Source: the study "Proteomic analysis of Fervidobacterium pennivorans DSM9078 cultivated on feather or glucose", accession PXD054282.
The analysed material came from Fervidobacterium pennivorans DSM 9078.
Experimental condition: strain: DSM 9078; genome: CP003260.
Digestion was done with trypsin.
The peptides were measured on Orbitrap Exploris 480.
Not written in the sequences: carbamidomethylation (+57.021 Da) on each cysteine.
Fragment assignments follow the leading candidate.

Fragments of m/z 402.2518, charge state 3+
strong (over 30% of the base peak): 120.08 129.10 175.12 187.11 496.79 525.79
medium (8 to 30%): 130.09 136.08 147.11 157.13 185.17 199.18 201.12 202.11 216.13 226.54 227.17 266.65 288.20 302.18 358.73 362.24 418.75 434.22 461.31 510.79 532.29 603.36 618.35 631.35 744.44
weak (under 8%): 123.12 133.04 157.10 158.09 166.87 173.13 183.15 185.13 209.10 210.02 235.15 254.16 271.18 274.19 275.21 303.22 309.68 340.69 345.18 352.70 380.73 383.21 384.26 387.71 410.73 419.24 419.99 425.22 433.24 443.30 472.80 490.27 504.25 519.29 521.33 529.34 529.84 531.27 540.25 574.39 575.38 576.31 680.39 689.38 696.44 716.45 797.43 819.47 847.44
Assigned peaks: 147.11 = y1, 275.21 = y2, 362.24 = y3, 461.31 = y4, 574.39 = y5, 472.80 = y8(2+), 529.34 = y9(2+), 532.29 = b4, 266.65 = b4(2+), 631.35 = b5, 744.44 = b6, 129.10 = y1-H2O, 130.09 = y1-NH3, 443.30 = y4-H2O, 603.36 = a5, 716.45 = a6, 120.08 = imm(F)
Sequence: FLRDVLVSKK
P(correct): 99%
Formula: C56H97N15O14 | Monoisotopic mass: 1203.7339 Da | Explained intensity: 34% | Cleavages seen: 8 of 9 | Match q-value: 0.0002 | Protein: CRISPR-associated protein, Cmr2 family (Ferpe_1536, H9UDL1) | Species: Fervidobacterium pennivorans | Measured neutral mass: 1203.734 Da | Order taken from the database: R3-D4